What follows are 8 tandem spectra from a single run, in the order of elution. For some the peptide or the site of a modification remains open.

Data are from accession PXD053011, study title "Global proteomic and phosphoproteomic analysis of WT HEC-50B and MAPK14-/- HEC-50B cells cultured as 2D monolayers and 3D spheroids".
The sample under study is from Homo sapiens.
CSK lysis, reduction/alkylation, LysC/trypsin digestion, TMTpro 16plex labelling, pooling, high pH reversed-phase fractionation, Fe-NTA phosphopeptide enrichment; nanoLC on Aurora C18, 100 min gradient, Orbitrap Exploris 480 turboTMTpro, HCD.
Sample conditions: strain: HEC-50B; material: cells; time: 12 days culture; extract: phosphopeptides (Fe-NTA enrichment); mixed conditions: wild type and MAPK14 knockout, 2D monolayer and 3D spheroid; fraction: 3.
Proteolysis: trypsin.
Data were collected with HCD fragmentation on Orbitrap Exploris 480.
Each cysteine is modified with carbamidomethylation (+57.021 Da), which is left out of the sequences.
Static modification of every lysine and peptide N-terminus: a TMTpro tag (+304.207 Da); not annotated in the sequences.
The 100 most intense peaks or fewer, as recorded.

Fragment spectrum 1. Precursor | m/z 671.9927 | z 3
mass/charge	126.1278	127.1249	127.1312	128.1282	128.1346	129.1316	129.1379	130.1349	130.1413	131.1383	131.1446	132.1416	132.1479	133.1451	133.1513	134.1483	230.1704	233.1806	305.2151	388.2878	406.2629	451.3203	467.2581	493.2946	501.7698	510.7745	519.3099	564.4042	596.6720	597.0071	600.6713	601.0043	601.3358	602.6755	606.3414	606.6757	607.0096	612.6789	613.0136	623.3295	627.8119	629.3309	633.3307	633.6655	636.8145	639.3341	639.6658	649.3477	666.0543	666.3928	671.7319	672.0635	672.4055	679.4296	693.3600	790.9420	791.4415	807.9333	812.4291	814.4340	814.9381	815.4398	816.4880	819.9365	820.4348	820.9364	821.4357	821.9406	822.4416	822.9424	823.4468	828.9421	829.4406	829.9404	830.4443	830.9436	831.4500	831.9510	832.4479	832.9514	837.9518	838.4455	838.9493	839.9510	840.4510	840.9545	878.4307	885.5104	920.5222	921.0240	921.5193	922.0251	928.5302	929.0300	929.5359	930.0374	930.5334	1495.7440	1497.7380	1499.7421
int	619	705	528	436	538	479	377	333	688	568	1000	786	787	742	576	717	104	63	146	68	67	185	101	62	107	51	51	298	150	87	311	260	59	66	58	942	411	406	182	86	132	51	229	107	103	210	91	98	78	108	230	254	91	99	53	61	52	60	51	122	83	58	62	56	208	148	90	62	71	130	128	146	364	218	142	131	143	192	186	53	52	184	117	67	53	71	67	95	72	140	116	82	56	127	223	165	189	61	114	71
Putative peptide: TSSS[+79.9663]QRS[+79.9663]HDLK [0.55] / TSS[+79.9663]SQRS[+79.9663]HDLK [0.45]
The peaks do not settle the modification site.
Fragment ions (first sequence): 126.1278 tag reporter; 127.1249 tag reporter; 127.1312 tag reporter; 128.1282 tag reporter; 128.1346 tag reporter; 129.1316 tag reporter; 129.1379 tag reporter; 130.1349 tag reporter; 130.1413 tag reporter; 131.1383 tag reporter; 131.1446 tag reporter; 132.1416 tag reporter; 132.1479 tag reporter; 133.1451 tag reporter; 133.1513 tag reporter; 134.1483 tag reporter; 305.2151 whole tag; 406.2629 b1; 451.3203 y1; 467.2581 b6-H3PO4^2+; 493.2946 b2; 564.4042 y2; 639.3341 prec-H3PO4^3+; 639.6658 prec-H3PO4^3+ 13C; 649.3477 b4-H3PO4; 679.4296 y3; 816.4880 y4; 885.5104 y5-H3PO4

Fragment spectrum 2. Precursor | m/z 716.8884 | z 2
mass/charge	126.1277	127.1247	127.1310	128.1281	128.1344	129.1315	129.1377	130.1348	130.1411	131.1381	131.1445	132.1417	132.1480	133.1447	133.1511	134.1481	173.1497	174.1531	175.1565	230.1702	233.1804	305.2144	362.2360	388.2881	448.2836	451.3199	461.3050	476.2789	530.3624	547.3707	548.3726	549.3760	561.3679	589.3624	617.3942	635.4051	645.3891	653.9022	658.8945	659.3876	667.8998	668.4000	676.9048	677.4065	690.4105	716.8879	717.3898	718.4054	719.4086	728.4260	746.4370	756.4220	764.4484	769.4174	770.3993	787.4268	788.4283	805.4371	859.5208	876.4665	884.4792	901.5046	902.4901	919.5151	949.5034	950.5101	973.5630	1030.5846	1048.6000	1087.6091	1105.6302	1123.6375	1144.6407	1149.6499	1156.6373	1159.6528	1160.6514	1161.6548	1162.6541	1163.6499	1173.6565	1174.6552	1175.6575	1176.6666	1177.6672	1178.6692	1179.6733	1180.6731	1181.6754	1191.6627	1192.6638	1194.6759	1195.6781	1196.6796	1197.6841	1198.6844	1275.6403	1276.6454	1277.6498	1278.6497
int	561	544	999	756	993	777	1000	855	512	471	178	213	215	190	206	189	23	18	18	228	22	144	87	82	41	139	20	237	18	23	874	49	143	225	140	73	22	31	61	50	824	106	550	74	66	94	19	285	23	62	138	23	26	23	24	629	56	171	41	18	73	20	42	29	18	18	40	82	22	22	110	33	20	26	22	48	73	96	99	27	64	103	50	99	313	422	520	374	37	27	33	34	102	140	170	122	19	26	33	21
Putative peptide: GNLES[+79.9663]PK [0.85] / something else [0.15]
Chemical formula: C47[13C]14H104N11[15N]4O21P | Calculated monoisotopic mass: 1431.7620 Da | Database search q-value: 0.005 | Residues whose order the peaks leave open: E4-S5
Fragment ions: 126.1277 tag reporter; 127.1247 tag reporter; 127.1310 tag reporter; 128.1281 tag reporter; 128.1344 tag reporter; 129.1315 tag reporter; 129.1377 tag reporter; 130.1348 tag reporter; 130.1411 tag reporter; 131.1381 tag reporter; 131.1445 tag reporter; 132.1417 tag reporter; 132.1480 tag reporter; 133.1447 tag reporter; 133.1511 tag reporter; 134.1481 tag reporter; 305.2144 whole tag; 362.2360 b1; 448.2836 a2; 451.3199 y1; 476.2789 b2; 530.3624 y2-H2O; 548.3726 y2; 549.3760 y2 13C; 561.3679 a3; 589.3624 b3; 617.3942 y3-H3PO4; 667.8998 prec-H3PO4^2+; 668.4000 prec-H3PO4^2+ 13C; 716.8879 prec^2+; 717.3898 prec^2+ 13C; 746.4370 y4-H3PO4; 787.4268 b5-H3PO4; 788.4283 b5-H3PO4 13C; 859.5208 y5-H3PO4; 884.4792 b6-H3PO4; 973.5630 y6-H3PO4

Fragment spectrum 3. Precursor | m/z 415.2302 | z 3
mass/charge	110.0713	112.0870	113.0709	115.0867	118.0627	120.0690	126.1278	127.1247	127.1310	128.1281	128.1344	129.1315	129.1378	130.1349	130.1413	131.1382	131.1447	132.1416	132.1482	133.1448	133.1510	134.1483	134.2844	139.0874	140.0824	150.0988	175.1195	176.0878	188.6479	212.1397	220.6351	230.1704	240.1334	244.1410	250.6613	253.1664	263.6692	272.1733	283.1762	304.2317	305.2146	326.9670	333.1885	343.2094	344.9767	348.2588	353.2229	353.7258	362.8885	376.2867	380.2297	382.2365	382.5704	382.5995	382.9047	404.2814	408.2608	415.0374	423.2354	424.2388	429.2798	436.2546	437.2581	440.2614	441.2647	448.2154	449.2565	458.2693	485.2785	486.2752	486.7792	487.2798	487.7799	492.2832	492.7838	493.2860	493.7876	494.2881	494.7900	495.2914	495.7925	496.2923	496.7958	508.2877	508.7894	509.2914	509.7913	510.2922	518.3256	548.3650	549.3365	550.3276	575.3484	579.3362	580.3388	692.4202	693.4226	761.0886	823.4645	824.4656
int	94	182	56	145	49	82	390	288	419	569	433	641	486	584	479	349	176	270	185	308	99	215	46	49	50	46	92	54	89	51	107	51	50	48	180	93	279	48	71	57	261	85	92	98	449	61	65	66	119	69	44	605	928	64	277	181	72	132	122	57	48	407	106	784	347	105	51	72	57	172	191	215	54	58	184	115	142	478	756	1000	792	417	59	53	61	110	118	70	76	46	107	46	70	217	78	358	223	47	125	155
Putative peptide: MAAPEPAPR [0.60] / something else [0.40]
Fragment ions: 112.0870 imm(R-NH3); 126.1278 tag reporter; 127.1247 tag reporter; 127.1310 tag reporter; 128.1281 tag reporter; 128.1344 tag reporter; 129.1315 tag reporter; 129.1378 tag reporter; 130.1349 tag reporter; 130.1413 tag reporter; 131.1382 tag reporter; 131.1447 tag reporter; 132.1416 tag reporter; 132.1482 tag reporter; 133.1448 tag reporter; 133.1510 tag reporter; 134.1483 tag reporter; 175.1195 y1; 220.6351 y4^2+; 272.1733 y2; 305.2146 whole tag; 343.2094 y3; 408.2608 a1; 423.2354 y4-NH3; 424.2388 y4-NH3 13C; 436.2546 b1; 437.2581 b1 13C; 440.2614 y4; 441.2647 y4 13C

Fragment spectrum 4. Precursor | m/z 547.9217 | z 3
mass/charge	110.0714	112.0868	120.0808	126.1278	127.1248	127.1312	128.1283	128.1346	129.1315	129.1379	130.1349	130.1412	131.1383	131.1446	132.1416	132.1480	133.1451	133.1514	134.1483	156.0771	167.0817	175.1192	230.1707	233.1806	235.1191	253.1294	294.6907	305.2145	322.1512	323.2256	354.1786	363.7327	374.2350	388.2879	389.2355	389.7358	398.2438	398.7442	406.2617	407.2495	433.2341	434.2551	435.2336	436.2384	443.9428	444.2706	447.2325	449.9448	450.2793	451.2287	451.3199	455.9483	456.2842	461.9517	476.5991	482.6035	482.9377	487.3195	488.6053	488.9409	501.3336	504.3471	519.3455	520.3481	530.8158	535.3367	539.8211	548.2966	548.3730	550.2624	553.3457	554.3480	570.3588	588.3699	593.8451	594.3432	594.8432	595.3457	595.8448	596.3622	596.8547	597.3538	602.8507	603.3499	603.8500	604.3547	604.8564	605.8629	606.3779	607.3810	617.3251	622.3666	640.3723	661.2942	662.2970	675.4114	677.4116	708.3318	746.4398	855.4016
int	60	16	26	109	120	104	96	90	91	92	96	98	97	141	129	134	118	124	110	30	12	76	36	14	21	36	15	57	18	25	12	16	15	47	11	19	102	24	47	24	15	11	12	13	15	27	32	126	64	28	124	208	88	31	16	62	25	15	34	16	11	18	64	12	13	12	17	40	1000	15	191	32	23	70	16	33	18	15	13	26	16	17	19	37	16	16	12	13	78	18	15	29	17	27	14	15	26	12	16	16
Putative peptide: not identified

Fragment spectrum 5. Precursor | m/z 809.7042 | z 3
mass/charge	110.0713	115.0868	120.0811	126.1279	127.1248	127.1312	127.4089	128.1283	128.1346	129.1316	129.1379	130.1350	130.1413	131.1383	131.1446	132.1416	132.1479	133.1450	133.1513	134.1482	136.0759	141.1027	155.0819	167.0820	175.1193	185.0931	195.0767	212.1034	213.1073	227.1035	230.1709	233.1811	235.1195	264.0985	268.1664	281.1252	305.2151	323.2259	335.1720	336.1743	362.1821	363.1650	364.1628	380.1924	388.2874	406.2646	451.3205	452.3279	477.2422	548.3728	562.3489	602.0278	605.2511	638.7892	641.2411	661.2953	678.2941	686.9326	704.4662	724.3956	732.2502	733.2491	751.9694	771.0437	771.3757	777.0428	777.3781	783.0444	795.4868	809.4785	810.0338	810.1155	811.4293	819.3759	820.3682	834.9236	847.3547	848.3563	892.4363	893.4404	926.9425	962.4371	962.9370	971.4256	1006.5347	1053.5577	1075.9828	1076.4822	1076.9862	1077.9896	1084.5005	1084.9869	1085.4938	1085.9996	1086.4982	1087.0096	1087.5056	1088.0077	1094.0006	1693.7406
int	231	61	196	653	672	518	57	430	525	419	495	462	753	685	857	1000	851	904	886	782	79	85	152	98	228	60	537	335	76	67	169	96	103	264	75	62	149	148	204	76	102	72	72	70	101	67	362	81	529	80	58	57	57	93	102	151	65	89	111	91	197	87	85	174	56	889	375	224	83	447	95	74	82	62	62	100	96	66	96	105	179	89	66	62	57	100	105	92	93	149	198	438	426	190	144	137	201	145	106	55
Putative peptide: TFNGSIELCRADS[+79.9663]DSSQR [0.90]
Chemical formula: C89[13C]7H157N28[15N]2O39PS | Calculated monoisotopic mass: 2426.0858 Da | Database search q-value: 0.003 | Residues whose order the peaks leave open: F2-G4, I6-E7, L8-D12, S13-D14, S15-Q17
Fragment ions: 120.0811 imm(F); 126.1279 tag reporter; 127.1248 tag reporter; 127.1312 tag reporter; 128.1283 tag reporter; 128.1346 tag reporter; 129.1316 tag reporter; 129.1379 tag reporter; 130.1350 tag reporter; 130.1413 tag reporter; 131.1383 tag reporter; 131.1446 tag reporter; 132.1416 tag reporter; 132.1479 tag reporter; 133.1450 tag reporter; 133.1513 tag reporter; 134.1482 tag reporter; 175.1193 y1; 305.2151 whole tag; 406.2646 b1; 477.2422 y4; 638.7892 y11-H3PO4^2+; 661.2953 y6-H3PO4; 724.3956 b4; 777.0428 prec-H3PO4^3+; 777.3781 prec-H3PO4^3+ 13C; 811.4293 b5; 834.9236 b12^2+; 847.3547 y8-H3PO4; 848.3563 y8-H3PO4 13C; 926.9425 b14-H3PO4^2+; 962.4371 y17-H3PO4^2+; 962.9370 y17-H3PO4^2+ 13C; 1053.5577 b7

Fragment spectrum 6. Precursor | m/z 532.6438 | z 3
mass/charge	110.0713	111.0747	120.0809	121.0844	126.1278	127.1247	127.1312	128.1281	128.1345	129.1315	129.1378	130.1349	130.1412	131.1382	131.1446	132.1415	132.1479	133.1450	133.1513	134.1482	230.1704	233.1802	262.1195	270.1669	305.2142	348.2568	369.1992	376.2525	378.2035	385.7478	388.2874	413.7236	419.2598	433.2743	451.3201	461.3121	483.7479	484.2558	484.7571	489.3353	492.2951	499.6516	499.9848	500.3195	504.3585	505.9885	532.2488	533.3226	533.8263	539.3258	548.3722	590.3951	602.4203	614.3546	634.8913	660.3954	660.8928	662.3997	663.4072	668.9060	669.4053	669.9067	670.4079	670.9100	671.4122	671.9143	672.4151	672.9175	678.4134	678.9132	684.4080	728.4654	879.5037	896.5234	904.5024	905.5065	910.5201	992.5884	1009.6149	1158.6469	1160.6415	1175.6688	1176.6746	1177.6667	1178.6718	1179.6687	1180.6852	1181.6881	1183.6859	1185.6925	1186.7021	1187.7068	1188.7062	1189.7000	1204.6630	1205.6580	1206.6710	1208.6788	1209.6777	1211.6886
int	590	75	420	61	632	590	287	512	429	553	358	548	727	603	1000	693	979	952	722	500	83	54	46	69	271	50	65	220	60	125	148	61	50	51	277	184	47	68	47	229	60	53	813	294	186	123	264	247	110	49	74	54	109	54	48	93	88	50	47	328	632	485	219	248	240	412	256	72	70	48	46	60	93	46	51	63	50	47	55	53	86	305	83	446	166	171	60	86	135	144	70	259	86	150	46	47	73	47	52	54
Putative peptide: AILGS[+79.9663]YRK [0.80] / something else [0.20]
Fragment ions: 126.1278 tag reporter; 127.1247 tag reporter; 127.1312 tag reporter; 128.1281 tag reporter; 128.1345 tag reporter; 129.1315 tag reporter; 129.1378 tag reporter; 130.1349 tag reporter; 130.1412 tag reporter; 131.1382 tag reporter; 131.1446 tag reporter; 132.1415 tag reporter; 132.1479 tag reporter; 133.1450 tag reporter; 133.1513 tag reporter; 134.1482 tag reporter; 305.2142 whole tag; 348.2568 a1; 376.2525 b1; 385.7478 y3^2+; 451.3201 y1; 489.3353 b2; 499.9848 prec-H3PO4^3+; 500.3195 prec-H3PO4^3+ 13C; 590.3951 y2-NH3; 602.4203 b3; 728.4654 b5-H3PO4; 896.5234 y5-H3PO4; 1009.6149 y6-H3PO4

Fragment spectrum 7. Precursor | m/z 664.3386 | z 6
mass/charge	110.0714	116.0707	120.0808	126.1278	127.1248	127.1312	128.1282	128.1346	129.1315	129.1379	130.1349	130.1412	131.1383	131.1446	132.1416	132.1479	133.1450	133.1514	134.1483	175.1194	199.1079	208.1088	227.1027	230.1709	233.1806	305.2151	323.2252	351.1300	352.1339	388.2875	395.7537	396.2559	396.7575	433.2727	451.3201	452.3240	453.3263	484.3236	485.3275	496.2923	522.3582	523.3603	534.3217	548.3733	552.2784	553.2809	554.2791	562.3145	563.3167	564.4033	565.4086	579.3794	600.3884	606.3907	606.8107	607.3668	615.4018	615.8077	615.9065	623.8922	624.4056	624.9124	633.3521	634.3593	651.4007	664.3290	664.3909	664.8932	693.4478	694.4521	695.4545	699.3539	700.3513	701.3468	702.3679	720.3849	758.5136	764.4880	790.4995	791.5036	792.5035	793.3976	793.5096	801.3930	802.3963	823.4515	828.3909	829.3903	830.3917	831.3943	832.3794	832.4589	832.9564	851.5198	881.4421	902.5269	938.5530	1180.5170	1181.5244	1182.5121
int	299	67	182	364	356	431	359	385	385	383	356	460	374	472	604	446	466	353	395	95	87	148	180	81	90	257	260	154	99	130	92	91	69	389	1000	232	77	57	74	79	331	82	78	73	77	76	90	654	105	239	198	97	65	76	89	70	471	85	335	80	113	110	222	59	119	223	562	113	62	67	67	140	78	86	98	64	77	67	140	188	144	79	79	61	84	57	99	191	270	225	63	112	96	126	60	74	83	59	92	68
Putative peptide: unidentified

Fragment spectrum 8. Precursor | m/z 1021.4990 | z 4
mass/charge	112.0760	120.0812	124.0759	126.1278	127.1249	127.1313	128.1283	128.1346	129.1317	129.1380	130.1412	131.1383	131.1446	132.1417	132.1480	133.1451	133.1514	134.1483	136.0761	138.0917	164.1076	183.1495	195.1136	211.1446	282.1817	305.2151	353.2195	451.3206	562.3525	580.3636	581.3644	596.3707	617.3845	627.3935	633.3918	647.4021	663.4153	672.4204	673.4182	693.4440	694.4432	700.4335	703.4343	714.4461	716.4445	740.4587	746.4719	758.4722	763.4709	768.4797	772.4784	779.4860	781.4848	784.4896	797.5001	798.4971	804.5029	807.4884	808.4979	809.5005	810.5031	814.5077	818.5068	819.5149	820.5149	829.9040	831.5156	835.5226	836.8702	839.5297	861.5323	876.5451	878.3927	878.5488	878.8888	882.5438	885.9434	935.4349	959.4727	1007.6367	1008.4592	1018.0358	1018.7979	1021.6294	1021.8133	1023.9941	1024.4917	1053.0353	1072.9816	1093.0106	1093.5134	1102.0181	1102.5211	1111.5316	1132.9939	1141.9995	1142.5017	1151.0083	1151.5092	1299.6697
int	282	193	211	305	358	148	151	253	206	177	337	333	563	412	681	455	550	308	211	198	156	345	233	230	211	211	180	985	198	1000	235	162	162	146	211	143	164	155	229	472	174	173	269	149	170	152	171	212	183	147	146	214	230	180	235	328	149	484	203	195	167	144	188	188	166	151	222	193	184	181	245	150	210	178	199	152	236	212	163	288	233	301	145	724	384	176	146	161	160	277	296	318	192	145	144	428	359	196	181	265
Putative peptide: NLTIRSSS[+79.9663]FS[+79.9663]DTLEESSPIAAIFDTENLEK [0.10] / NLTIRSS[+79.9663]S[+79.9663]FSDTLEESSPIAAIFDTENLEK [0.10] / NLTIRSS[+79.9663]SFS[+79.9663]DTLEESSPIAAIFDTENLEK [0.10] / NLTIRSSSFSDTLEES[+79.9663]S[+79.9663]PIAAIFDTENLEK [0.10] / something else [0.60]
The peaks do not settle the modification site.
Fragment ions (first sequence): 120.0812 imm(F); 126.1278 tag reporter; 127.1249 tag reporter; 127.1313 tag reporter; 128.1283 tag reporter; 128.1346 tag reporter; 129.1317 tag reporter; 129.1380 tag reporter; 130.1412 tag reporter; 131.1383 tag reporter; 131.1446 tag reporter; 132.1417 tag reporter; 132.1480 tag reporter; 133.1451 tag reporter; 133.1514 tag reporter; 134.1483 tag reporter; 282.1817 internal PIA; 305.2151 whole tag; 353.2195 internal PIAA; 451.3206 y1; 562.3525 y2-H2O; 580.3636 y2; 581.3644 y2 13C; 633.3918 b3; 693.4440 y3; 694.4432 y3 13C; 746.4719 b4; 807.4884 y4; 808.4979 y4 13C; 809.5005 y4 13C2; 810.5031 y4 13C3; 878.3927 b12-H2O^2+; 878.8888 b12-H2O^2+ 13C; 935.4349 b13-NH3^2+; 959.4727 b14-H3PO4^2+; 1023.9941 b15-H3PO4^2+; 1024.4917 b15-H3PO4^2+ 13C; 1072.9816 b15^2+; 1151.0083 b17-H2O^2+; 1151.5092 b17-H2O^2+ 13C; 1299.6697 y8